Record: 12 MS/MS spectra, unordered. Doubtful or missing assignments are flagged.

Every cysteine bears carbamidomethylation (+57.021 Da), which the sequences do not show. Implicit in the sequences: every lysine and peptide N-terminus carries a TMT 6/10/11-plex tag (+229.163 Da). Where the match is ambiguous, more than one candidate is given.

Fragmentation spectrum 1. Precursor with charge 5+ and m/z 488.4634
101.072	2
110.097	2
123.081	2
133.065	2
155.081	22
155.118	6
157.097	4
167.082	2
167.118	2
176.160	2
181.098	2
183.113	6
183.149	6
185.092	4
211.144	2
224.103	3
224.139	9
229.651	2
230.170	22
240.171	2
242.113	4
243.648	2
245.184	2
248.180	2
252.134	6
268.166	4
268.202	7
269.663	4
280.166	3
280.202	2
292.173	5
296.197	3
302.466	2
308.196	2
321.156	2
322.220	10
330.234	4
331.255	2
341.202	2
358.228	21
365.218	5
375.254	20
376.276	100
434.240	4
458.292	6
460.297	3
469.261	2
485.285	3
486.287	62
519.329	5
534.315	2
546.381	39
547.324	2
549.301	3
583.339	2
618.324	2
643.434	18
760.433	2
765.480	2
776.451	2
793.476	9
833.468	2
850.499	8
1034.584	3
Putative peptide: unknown

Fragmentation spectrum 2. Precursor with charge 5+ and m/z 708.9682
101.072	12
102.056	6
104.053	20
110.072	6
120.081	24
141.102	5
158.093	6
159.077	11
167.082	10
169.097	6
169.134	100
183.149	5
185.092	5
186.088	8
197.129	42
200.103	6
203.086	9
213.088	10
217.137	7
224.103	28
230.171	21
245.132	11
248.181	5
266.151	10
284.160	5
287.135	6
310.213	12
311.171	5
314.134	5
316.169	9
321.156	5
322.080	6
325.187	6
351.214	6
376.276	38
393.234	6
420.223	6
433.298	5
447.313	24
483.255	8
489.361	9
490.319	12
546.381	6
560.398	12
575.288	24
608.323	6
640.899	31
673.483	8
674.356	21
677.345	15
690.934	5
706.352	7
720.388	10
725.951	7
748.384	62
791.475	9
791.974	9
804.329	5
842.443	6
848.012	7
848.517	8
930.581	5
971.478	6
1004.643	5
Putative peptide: no peptide assigned

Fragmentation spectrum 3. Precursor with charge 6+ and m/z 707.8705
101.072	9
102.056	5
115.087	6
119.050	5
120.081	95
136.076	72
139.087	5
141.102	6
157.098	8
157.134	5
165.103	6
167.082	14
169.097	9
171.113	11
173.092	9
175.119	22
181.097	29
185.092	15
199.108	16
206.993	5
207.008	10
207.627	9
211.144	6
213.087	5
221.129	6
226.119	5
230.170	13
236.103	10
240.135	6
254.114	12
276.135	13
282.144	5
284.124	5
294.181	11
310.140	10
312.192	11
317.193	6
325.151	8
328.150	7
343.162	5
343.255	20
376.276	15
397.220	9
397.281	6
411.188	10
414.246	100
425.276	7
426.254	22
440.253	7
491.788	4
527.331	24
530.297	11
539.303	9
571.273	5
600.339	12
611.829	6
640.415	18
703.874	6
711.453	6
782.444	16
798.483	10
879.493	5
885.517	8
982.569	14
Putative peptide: not identified

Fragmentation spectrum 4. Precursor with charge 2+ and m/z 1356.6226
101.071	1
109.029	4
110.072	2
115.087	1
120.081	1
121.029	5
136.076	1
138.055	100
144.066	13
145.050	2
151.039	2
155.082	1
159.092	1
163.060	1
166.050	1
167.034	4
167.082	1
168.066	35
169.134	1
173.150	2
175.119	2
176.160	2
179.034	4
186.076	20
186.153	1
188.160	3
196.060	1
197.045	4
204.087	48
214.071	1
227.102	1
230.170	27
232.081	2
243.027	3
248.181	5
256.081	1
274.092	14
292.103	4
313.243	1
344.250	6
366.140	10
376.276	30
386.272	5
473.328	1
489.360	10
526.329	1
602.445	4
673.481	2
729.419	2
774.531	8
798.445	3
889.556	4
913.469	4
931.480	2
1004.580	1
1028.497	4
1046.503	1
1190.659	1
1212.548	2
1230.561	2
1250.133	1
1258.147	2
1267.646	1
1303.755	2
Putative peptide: no confident match

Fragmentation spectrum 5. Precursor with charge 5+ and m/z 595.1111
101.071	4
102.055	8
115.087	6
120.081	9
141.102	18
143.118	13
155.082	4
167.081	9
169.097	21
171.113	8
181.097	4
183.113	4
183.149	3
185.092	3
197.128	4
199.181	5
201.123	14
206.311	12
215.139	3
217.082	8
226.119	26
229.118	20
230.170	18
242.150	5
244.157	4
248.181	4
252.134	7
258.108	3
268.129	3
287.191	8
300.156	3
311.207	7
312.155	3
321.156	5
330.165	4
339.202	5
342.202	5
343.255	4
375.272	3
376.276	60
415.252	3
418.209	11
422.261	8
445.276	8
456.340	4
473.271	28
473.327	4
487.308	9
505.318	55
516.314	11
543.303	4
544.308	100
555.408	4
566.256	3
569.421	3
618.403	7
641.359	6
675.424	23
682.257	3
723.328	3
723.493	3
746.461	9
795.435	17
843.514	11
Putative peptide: unknown

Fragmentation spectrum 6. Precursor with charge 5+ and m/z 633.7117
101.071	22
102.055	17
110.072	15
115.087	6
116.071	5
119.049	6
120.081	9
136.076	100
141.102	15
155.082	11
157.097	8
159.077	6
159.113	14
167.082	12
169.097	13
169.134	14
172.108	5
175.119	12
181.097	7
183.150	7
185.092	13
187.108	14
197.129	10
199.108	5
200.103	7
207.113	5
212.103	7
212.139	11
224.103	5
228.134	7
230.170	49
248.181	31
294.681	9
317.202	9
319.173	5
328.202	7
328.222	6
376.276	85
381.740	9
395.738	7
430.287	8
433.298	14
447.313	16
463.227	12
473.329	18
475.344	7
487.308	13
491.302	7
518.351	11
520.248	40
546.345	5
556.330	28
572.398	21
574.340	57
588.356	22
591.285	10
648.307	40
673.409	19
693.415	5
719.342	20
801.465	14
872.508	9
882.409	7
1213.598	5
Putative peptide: unassigned

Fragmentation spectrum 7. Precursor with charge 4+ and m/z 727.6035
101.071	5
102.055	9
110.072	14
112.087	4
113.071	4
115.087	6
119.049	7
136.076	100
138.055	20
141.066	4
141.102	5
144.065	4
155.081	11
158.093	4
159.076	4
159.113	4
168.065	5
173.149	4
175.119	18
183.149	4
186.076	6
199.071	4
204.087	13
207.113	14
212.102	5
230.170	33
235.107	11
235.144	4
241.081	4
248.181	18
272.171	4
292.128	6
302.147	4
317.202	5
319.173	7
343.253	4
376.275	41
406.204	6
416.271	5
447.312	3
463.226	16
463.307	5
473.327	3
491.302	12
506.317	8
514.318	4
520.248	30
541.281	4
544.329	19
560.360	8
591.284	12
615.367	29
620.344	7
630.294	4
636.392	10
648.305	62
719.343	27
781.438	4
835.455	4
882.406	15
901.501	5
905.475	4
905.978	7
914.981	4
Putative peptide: unassigned

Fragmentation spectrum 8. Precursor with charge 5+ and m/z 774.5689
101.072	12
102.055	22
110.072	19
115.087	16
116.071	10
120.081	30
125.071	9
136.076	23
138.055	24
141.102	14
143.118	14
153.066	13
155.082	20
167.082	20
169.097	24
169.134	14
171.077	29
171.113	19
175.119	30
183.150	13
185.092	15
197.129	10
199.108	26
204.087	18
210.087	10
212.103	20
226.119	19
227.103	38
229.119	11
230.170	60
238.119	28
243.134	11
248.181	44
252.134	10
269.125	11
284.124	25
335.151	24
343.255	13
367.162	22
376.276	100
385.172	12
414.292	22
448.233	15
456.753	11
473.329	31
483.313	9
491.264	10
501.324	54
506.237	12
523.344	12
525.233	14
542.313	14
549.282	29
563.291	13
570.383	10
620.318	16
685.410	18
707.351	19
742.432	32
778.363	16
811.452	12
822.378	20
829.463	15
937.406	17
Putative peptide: unidentified

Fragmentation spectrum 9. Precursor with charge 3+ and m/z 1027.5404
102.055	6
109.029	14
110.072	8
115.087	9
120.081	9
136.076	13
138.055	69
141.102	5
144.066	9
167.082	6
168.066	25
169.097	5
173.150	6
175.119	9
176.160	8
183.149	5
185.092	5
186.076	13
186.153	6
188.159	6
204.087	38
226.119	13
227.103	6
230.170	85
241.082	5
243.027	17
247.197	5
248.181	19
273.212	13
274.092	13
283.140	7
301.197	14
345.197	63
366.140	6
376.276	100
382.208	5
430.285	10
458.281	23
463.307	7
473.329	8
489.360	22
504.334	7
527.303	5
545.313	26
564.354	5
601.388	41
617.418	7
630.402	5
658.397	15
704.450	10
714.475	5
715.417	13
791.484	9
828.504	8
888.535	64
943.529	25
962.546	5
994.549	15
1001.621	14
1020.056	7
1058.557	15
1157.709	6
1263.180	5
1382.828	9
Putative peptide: no reliable match

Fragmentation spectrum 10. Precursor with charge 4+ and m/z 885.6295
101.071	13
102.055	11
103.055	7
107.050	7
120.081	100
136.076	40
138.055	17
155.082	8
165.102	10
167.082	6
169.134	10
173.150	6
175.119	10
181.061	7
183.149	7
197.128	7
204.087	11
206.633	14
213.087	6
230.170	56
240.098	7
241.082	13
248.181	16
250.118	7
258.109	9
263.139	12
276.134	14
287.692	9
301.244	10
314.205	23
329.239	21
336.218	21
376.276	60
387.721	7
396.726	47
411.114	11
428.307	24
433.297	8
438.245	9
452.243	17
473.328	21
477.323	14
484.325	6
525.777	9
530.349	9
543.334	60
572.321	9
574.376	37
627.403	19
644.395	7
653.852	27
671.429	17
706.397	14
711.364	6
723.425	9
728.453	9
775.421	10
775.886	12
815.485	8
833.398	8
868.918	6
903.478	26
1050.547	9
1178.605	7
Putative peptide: VVDYS[+79.9663]QFQES[+79.9663]DDADEDYGRDSGPPTK at M+1 (prob. 99%)
Labelled peaks: 376.276 [y1]; 477.323 [y2]; 574.376 [y3]; 287.692 [y3++]; 671.429 [y4]; 336.218 [y4++]; 728.453 [y5]; 815.485 [y6]; 572.321 [y9++]; 653.852 [y10++]; 711.364 [y11++]; 775.886 [y12++]; 833.398 [y13++]; 868.918 [y14++]; 329.239 [b1]; 428.307 [b2]; 543.334 [b3]; 706.397 [b4]; 775.421 [b5-H3PO4]; 903.478 [b6-H3PO4]; 1050.547 [b7-H3PO4]; 1178.605 [b8-H3PO4]; 301.244 [a1]; 155.082 [int. GP]; 240.098 [int. QE-H2O]; 258.109 [int. QE]; 276.134 [int. QF]; 101.071 [imm Q]; 102.055 [imm E]; 120.081 [imm F]; 136.076 [imm Y]; 230.170 [intact tag]

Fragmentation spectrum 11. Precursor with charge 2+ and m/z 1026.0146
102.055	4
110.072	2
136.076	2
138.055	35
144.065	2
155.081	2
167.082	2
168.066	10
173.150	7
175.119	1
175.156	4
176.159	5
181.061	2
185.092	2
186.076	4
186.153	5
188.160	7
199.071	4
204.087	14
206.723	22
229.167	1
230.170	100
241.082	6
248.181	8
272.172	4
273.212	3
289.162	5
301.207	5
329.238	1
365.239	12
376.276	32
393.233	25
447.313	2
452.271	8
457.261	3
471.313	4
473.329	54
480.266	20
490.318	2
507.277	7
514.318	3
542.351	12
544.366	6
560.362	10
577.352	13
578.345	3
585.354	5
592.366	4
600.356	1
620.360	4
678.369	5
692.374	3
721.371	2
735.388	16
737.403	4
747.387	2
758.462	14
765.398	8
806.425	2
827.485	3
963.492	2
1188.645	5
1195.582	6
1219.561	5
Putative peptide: YSPTSPTYS[+79.9663]PTSPK (prob. 98%)
Labelled peaks: 376.276 [y1]; 473.329 [y2]; 560.362 [y3]; 758.462 [y5]; 393.233 [b1]; 480.266 [b2]; 678.369 [b4]; 765.398 [b5]; 963.492 [b7]; 542.351 [y3-H2O]; 827.485 [y6-H3PO4]; 1188.645 [y9-H3PO4]; 747.387 [b5-H2O]; 1195.582 [b9-H3PO4]; 365.239 [a1]; 452.271 [a2]; 737.403 [a5]; 136.076 [imm Y]; 230.170 [intact tag]

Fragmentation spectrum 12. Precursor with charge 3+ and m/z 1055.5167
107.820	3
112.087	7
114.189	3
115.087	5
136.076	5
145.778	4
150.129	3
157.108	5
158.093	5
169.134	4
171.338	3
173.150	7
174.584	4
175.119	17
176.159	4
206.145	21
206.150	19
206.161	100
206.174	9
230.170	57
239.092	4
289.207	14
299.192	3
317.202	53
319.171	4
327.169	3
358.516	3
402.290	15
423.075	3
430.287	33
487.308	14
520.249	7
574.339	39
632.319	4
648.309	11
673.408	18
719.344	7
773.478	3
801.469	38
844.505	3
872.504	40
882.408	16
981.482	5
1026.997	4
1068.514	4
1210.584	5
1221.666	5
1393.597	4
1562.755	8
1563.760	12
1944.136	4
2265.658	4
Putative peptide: no confident match

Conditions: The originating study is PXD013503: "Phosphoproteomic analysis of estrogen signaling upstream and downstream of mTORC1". This sample is of Homo sapiens origin. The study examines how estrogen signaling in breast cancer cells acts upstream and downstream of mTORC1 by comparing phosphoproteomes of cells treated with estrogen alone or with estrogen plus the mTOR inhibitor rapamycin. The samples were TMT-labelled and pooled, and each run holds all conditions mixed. MS instrument: Q Exactive.